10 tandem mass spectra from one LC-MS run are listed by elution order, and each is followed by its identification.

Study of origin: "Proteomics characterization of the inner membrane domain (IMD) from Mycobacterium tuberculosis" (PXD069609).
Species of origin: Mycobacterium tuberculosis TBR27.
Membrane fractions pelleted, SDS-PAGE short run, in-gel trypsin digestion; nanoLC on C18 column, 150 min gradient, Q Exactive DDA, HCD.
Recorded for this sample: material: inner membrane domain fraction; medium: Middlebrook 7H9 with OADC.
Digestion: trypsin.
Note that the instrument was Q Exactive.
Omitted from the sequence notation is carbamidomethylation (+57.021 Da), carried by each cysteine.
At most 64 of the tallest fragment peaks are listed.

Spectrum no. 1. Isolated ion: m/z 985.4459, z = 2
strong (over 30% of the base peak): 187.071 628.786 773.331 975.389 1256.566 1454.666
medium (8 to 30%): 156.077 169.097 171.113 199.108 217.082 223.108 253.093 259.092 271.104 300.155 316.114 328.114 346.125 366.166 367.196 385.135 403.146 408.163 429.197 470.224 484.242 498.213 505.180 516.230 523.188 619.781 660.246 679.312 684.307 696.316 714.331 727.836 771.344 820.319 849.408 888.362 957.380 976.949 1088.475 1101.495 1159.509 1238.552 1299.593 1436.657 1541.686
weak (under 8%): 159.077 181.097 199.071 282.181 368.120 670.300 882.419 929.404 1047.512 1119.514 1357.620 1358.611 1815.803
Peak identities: 156.08 [y(1) +H]; 271.10 [y(2) +D]; 408.16 [y(3) +H]; 523.19 [y(4) +D]; 660.25 [y(5) +H]; 773.33 [y(6) +L]; 888.36 [y(7) +D]; 975.39 [y(8) +S]; 1088.48 [y(9) +I]; 1159.51 [y(10) +A]; 1256.57 [y(11) +P]; 628.79 [y(11)++]; 1357.62 [y(12) +T]; 679.31 [y(12)++]; 1454.67 [y(13) +P]; 727.84 [y(13)++]; 1541.69 [y(14) +S]; 171.11 [b(2) +IG]; 300.16 [b(3) +E]; 429.20 [b(4) +E]; 516.23 [b(5) +S]; 714.33 [b(7) +PT]; 882.42 [b(9) +PA]; 253.09 [y(2)-H2O]; 505.18 [y(4)-H2O]; 957.38 [y(8)-H2O]; 1238.55 [y(11)-H2O]; 619.78 [y(11)-H2O++]; 670.30 [y(12)-H2O++]; 1436.66 [y(13)-H2O]; 696.32 [b(7)-H2O]; 159.08 [int. GE-CO]; 169.10 [int. PA]; 181.10 [int. PT-H2O]; 187.07 [int. GE]; 199.07 [int. ES-H2O]; 199.11 [int. PT]; 217.08 [int. ES]; 259.09 [int. EE]; 282.18 [int. PAI]; 316.11 [int. GEE]; 328.11 [int. EES-H2O]; 346.13 [int. EES]; 367.20 [int. PTPA]; 368.12 [int. DHD]; 403.15 [int. GEES]; 484.24 [int. PAISD]; 1358.61 [y(12) isotope]
Peptide matches:
#1 IGEESPTPAISDLHDHDH (very strong, 99%)
PTMs: none | Calculated mass: 1968.8813 Da | Bond coverage: 16 of 17

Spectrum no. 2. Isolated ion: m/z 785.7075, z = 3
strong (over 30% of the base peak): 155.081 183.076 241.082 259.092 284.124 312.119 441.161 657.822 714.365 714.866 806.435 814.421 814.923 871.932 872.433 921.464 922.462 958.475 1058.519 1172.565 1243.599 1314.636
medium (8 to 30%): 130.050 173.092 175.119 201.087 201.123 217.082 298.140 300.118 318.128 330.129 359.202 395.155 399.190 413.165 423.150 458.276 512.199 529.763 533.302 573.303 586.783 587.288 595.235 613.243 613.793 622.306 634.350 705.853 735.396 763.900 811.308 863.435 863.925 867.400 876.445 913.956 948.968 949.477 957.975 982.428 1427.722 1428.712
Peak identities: 175.12 [y(1) +R]; 533.30 [y(5)]; 634.35 [y(6) +T]; 735.40 [y(7) +T]; 806.44 [y(8) +A]; 921.46 [y(9) +D]; 1058.52 [y(10) +H]; 529.76 [y(10)++]; 1172.57 [y(11) +N]; 586.78 [y(11)++]; 1243.60 [y(12) +A]; 622.31 [y(12)++]; 1314.64 [y(13) +A]; 657.82 [y(13)++]; 1427.72 [y(14) +L]; 714.37 [y(14)++]; 763.90 [y(15)++ +V]; 814.42 [y(16)++ +T]; 871.93 [y(17)++ +D]; 922.46 [y(18)++ +T]; 957.98 [y(19)++ +A]; 183.08 [b(2) +[Gln->pyro-Glu]-QA]; 312.12 [b(3) +E]; 441.16 [b(4) +E]; 512.20 [b(5) +A]; 613.24 [b(6) +T]; 359.20 [y(7)-H2O++]; 613.79 [y(12)-NH3++]; 705.85 [y(14)-NH3++]; 913.96 [y(18)-NH3++]; 948.97 [y(19)-H2O++]; 423.15 [b(4)-H2O]; 595.24 [b(6)-H2O]; 811.31 [b(8)-H2O]; 155.08 [a(2)]; 284.12 [a(3)]; 413.17 [a(4)]; 173.09 [int. AT]; 201.09 [int. AE]; 201.12 [int. TV]; 217.08 [int. TD]; 241.08 [int. EE-H2O]; 259.09 [int. EE]; 300.12 [int. TDT-H2O]; 318.13 [int. TDT]; 330.13 [int. AEE]; 587.29 [y(11)++ isotope]; 714.87 [y(14)++ isotope]; 814.92 [y(16)++ isotope]; 872.43 [y(17)++ isotope]; 949.48 [y(19)-H2O++ isotope]; 958.48 [y(19)++ isotope]; 1428.71 [y(14) isotope]
Peptide matches:
#1 [Gln->pyro-Glu]-QAEEATDTVLAANHDATTSSALR (very strong, 99%)
PTMs: cyclisation to pyroglutamate on the N-terminus | Calculated mass: 2354.0986 Da | Bond coverage: 18 of 22
Probable co-eluting peptide: KAGEVEYVPSSEVDYMDVSPR/3 at m/z 786.37, with 458.28 [y(4)]; 573.30 [y(5)]; 867.40 [y(7)]; 876.45 [b(8)]; 982.43 [y(8)]

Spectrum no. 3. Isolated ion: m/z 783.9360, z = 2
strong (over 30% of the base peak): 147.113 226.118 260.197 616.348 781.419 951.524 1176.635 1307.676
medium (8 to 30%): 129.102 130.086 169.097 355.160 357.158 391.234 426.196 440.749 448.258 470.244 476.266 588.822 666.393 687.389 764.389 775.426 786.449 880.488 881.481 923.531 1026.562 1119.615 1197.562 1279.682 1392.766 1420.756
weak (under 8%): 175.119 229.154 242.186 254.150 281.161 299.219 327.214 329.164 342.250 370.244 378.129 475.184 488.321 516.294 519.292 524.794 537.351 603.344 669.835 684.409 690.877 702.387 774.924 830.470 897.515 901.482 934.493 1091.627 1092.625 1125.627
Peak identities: 147.11 [y(1) +K]; 260.20 [y(2) +L]; 391.23 [y(3) +M]; 448.26 [y(4) +G]; 519.29 [y(5) +A]; 616.35 [y(6) +P]; 687.39 [y(7) +A]; 786.45 [y(8) +V]; 901.48 [y(9) +D]; 327.21 [b(3) +RGL]; 537.35 [b(5) +PI]; 666.39 [b(6) +E]; 781.42 [b(7) +D]; 880.49 [b(8) +V]; 440.75 [b(8)++]; 951.52 [b(9) +A]; 476.27 [b(9)++]; 524.79 [b(10)++ +P]; 1119.62 [b(11) +A]; 1176.64 [b(12) +G]; 588.82 [b(12)++]; 1307.68 [b(13) +M]; 1420.76 [b(14) +L]; 129.10 [y(1)-H2O]; 130.09 [y(1)-NH3]; 242.19 [y(2)-H2O]; 1392.77 [y(14)-H2O]; 764.39 [b(7)-NH3]; 934.49 [b(9)-NH3]; 299.22 [a(3)]; 923.53 [a(9)]; 1091.63 [a(11)]; 1279.68 [a(13)]; 774.92 [p-H2O++]; 775.43 [p-NH3++]; 169.10 [int. AP]; 226.12 [int. PAG]; 357.16 [int. PAGM]; 470.24 [int. PAGML]; 881.48 [b(8) isotope]; 1092.63 [a(11) isotope]
Peptide matches:
#1 RGLPIEDVAPAGMLK (very strong, 99%)
PTMs: none | Calculated mass: 1565.8599 Da | Bond coverage: 11 of 14

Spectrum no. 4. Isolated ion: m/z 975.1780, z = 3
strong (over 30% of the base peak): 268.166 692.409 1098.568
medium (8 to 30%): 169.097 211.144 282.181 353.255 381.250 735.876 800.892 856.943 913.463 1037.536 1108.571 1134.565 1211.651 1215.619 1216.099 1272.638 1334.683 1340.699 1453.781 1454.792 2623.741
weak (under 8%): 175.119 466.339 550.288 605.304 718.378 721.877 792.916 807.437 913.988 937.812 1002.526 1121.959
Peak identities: 175.12 [y(1) +R]; 692.41 [y(6)]; 807.44 [y(7) +D]; 1098.57 [y(10) +PGH]; 1211.65 [y(11) +L]; 1340.70 [y(12) +E]; 1453.78 [y(13) +L]; 211.14 [b(2) +IP]; 282.18 [b(3) +A]; 381.25 [b(4) +V]; 1108.57 [b(11)]; 735.88 [b(14)++ +PQH]; 856.94 [b(16)++ +LE]; 353.26 [a(4)]; 169.10 [int. PA]; 268.17 [int. PAV]; 605.30 [int. PQHLE]; 718.38 [int. PQHLEL]; 1454.79 [y(13) isotope]
Peptide matches:
#1 IPAVLYGHGAEPQHLELPGHDYAAVLR (strong, 90%)
PTMs: none | Calculated mass: 2922.5141 Da | Bond coverage: 11 of 26

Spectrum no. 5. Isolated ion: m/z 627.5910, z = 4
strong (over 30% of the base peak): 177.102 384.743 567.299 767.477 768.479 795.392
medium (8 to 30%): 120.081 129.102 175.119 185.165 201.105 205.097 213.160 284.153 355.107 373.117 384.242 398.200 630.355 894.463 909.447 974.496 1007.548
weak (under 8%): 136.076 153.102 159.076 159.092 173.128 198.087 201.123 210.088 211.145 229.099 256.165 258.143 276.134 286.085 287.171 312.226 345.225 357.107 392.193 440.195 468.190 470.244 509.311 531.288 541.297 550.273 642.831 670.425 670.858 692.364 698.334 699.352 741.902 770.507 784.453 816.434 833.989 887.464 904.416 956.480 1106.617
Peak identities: 175.12 [y(1) +R]; 470.24 [y(4) +GHT]; 567.30 [y(5) +P]; 284.15 [y(5)++]; 698.33 [y(6) +M]; 795.39 [y(7) +P]; 398.20 [y(7)++]; 894.46 [y(8) +V]; 1007.55 [y(9) +L]; 1106.62 [y(10) +V]; 205.10 [b(2) +GF]; 276.13 [b(3) +A]; 887.46 [b(9)]; 974.50 [b(10) +S]; 550.27 [y(5)-NH3]; 956.48 [b(10)-H2O]; 642.83 [b(14)-H2O++]; 692.36 [b(15)-H2O++]; 741.90 [b(16)-H2O++]; 177.10 [a(2)]; 159.08 [int. AS]; 173.13 [int. SI-CO]; 185.17 [int. VL-CO]; 201.11 [int. PM-CO]; 201.12 [int. SI]; 211.15 [int. PL]; 213.16 [int. VL]; 229.10 [int. PM]; 256.17 [int. GVV]; 258.14 [int. SIG]; 287.17 [int. SAK]; 312.23 [int. VVL]; 120.08 [F immonium]
Peptide matches:
#1 GFASAKPLDSIGTGVVLVPMPGHTR (very strong, 99%)
PTMs: none | Calculated mass: 2506.3366 Da | Bond coverage: 12 of 24

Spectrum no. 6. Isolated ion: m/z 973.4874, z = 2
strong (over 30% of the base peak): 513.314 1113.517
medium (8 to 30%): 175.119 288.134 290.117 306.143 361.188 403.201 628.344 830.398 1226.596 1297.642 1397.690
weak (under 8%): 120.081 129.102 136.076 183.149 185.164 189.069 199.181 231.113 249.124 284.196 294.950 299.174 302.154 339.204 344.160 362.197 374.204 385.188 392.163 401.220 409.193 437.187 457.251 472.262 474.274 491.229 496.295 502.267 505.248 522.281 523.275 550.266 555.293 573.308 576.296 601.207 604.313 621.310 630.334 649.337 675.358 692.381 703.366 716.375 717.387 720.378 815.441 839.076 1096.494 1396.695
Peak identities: 175.12 [y(1) +R]; 513.31 [y(4) +PLQ]; 628.34 [y(5) +D]; 830.40 [y(7) +SD]; 1113.52 [y(10) +PAD]; 1226.60 [y(11) +L]; 1297.64 [y(12) +A]; 1396.70 [y(13) +V]; 249.12 [b(2) +FT]; 306.14 [b(3) +G]; 437.19 [b(4) +M]; 550.27 [b(5) +L]; 649.34 [b(6) +V]; 720.38 [b(7) +A]; 496.30 [y(4)-NH3]; 1096.49 [y(10)-NH3]; 231.11 [b(2)-H2O]; 288.13 [b(3)-H2O]; 815.44 [b(8)-H2O]; 409.19 [a(4)]; 522.28 [a(5)]; 692.38 [a(7)]; 189.07 [int. GM]; 284.20 [int. LVA]; 290.12 [int. TGM]; 302.15 [int. GML]; 339.20 [int. PLQ]; 401.22 [int. GMLV]; 403.20 [int. TGML]; 601.21 [int. PADSDD]; 120.08 [F immonium]; 1397.69 [y(13) isotope]
Peptide matches:
#1 FTGMLVALPADSDDPLQR (very strong, 99%)
PTMs: none | Calculated mass: 1944.9615 Da | Bond coverage: 11 of 17

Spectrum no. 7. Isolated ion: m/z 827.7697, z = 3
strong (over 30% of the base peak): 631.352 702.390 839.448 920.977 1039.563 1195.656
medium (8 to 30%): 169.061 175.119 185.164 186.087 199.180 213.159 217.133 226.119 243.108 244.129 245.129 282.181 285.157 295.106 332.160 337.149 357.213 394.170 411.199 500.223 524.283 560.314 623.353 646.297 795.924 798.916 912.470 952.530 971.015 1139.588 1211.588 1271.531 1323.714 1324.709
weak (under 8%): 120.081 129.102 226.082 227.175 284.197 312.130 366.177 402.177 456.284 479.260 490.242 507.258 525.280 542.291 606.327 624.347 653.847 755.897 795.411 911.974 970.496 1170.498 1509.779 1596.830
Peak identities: 175.12 [y(1) +R]; 560.31 [y(6)]; 631.35 [y(7) +A]; 702.39 [y(8) +A]; 839.45 [y(9) +H]; 952.53 [y(10) +L]; 1039.56 [y(11) +S]; 1195.66 [y(13) +GV]; 1323.71 [y(14) +Q]; 1509.78 [y(15) +W]; 1596.83 [y(16) +S]; 798.92 [y(16)++]; 920.98 [y(18)++ +PF]; 186.09 [b(2) +GQ]; 243.11 [b(3) +G]; 542.29 [b(6) +SVL]; 653.85 [y(14)-NH3++]; 911.97 [y(18)-H2O++]; 912.47 [y(18)-NH3++]; 169.06 [b(2)-NH3]; 226.08 [b(3)-NH3]; 312.13 [b(4)-H2O]; 411.20 [b(5)-H2O]; 524.28 [b(6)-H2O]; 623.35 [b(7)-H2O]; 185.16 [int. VL-CO]; 213.16 [int. VL]; 217.13 [int. PF-CO]; 226.12 [int. GSV-H2O]; 244.13 [int. GSV]; 245.13 [int. PF]; 285.16 [int. QGV]; 332.16 [int. PFS]; 357.21 [int. GSVL]; 402.18 [int. SWQ]; 646.30 [int. PFSWQ]; 120.08 [F immonium]; 525.28 [b(6)-H2O isotope]; 624.35 [b(7)-H2O isotope]; 1324.71 [y(14) isotope]
Peptide matches:
#1 GQGSVLVPFSWQGVSLHAAGASAVR (very strong, 99%)
PTMs: none | Calculated mass: 2480.2924 Da | Bond coverage: 15 of 24

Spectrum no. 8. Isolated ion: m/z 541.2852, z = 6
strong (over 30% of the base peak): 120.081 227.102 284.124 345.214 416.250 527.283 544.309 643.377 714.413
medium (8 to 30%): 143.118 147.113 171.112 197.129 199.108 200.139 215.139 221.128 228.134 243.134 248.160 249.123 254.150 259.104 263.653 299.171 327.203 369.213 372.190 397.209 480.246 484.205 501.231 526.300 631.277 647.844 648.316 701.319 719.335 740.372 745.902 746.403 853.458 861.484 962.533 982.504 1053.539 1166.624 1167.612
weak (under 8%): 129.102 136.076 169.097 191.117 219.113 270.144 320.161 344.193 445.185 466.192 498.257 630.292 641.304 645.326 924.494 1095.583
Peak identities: 147.11 [y(1) +K]; 248.16 [y(2) +T]; 345.21 [y(3) +P]; 416.25 [y(4) +A]; 544.31 [y(5) +Q]; 643.38 [y(6) +V]; 714.41 [y(7) +A]; 861.48 [y(8) +F]; 962.53 [y(9) +T]; 259.10 [b(3) +GSN]; 372.19 [b(4) +L]; 501.23 [b(5) +E]; 719.34 [b(7) +FA]; 129.10 [y(1)-H2O]; 327.20 [y(3)-H2O]; 526.30 [y(5)-H2O]; 527.28 [y(5)-NH3]; 263.65 [y(5)-H2O++]; 484.21 [b(5)-NH3]; 630.29 [b(6)-H2O]; 631.28 [b(6)-NH3]; 701.32 [b(7)-H2O]; 982.50 [b(19)-H2O++]; 344.19 [a(4)]; 143.12 [int. LG-CO]; 169.10 [int. AP]; 171.11 [int. LG]; 191.12 [int. FA-CO]; 197.13 [int. PV]; 199.11 [int. PT]; 200.14 [int. NL-CO]; 215.14 [int. IT]; 219.11 [int. FA]; 221.13 [int. TF-CO]; 227.10 [int. PE]; 228.13 [int. NL]; 243.13 [int. LE]; 249.12 [int. TF]; 270.14 [int. APT]; 284.12 [int. PEG]; 299.17 [int. AVQ]; 320.16 [int. TFA]; 397.21 [int. PEGI]; 445.19 [int. GYSH]; 498.26 [int. PEGIT]; 645.33 [int. PEGITF]; 120.08 [F immonium]; 136.08 [Y immonium]
Peptide matches:
#1 GSNLEFALGYSHPVVIEAPEGITFAVQAPTK (strong, 90%)
PTMs: none | Calculated mass: 3241.6659 Da | Bond coverage: 13 of 30

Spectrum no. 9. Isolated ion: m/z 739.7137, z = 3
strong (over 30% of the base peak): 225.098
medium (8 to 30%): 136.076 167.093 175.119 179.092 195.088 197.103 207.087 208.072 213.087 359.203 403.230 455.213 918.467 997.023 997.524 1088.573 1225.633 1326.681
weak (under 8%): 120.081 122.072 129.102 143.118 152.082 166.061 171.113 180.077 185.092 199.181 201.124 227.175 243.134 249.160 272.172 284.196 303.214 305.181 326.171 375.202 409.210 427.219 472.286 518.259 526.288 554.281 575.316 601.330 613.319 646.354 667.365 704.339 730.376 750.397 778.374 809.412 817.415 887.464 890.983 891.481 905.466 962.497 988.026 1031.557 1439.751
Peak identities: 175.12 [y(1) +R]; 403.23 [y(3) +LD]; 518.26 [y(4) +D]; 704.34 [y(5) +W]; 817.42 [y(6) +L]; 409.21 [y(6)++]; 918.47 [y(7) +T]; 1031.56 [y(8) +L]; 1088.57 [y(9) +G]; 1225.63 [y(10) +H]; 613.32 [y(10)++]; 1326.68 [y(11) +T]; 890.98 [y(15)++]; 997.02 [y(17)++ +PD]; 225.10 [b(2) +SH]; 778.37 [b(7)]; 988.03 [y(17)-H2O++]; 207.09 [b(2)-H2O]; 197.10 [a(2)]; 143.12 [int. GL-CO]; 167.09 [int. HG-CO]; 171.11 [int. GL]; 185.09 [int. PD-CO]; 195.09 [int. HG]; 213.09 [int. PD]; 243.13 [int. LE]; 326.17 [int. PDL]; 455.21 [int. PDLE]; 554.28 [int. PDLEV]; 667.37 [int. PDLEVL]; 891.48 [y(15)++ isotope]; 997.52 [y(17)++ isotope]
Peptide matches:
#1 SHPDLEVLTHGLTLWDLDR (very strong, 99%)
PTMs: none | Calculated mass: 2216.1226 Da | Bond coverage: 13 of 18

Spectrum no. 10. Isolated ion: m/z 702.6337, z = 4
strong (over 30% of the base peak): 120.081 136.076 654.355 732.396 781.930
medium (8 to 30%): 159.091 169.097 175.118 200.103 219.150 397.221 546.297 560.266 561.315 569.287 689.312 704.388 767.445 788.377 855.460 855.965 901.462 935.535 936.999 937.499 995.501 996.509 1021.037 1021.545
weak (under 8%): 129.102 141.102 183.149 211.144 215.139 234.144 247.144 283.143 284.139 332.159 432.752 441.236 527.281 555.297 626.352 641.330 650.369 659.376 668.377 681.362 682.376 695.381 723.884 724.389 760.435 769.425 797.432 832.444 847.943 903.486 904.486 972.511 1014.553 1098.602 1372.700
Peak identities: 175.12 [y(1) +R]; 561.32 [y(5)]; 769.43 [y(7) +HA]; 995.50 [y(9) +PE]; 654.36 [y(12)++ +GVR]; 732.40 [y(14)++ +GV]; 781.93 [y(15)++ +V]; 855.46 [y(16)++ +F]; 937.00 [y(17)++ +Y]; 972.51 [y(18)++ +A]; 1021.04 [y(19)++ +P]; 211.14 [b(2) +LP]; 397.22 [b(3) +W]; 668.38 [b(6) +LSA]; 767.45 [b(7) +V]; 935.54 [b(9) +PA]; 1098.60 [b(10) +Y]; 695.38 [y(13)-NH3++]; 723.88 [y(14)-NH3++]; 650.37 [b(6)-H2O]; 183.15 [a(2)]; 141.10 [int. PA-CO]; 169.10 [int. PA]; 219.15 [int. FV-CO]; 247.14 [int. FV]; 284.14 [int. PW]; 332.16 [int. PAY]; 555.30 [int. PWLSA]; 120.08 [F immonium]; 136.08 [Y immonium]; 159.09 [W immonium]; 724.39 [y(14)-NH3++ isotope]; 855.97 [y(16)++ isotope]; 937.50 [y(17)++ isotope]; 996.51 [y(9) isotope]; 1021.55 [y(19)++ isotope]
Peptide matches:
#1 LPWLSAVPAYFVGVGVRPEHAPAFAR (very strong, 99%)
PTMs: none | Calculated mass: 2806.5071 Da | Bond coverage: 14 of 25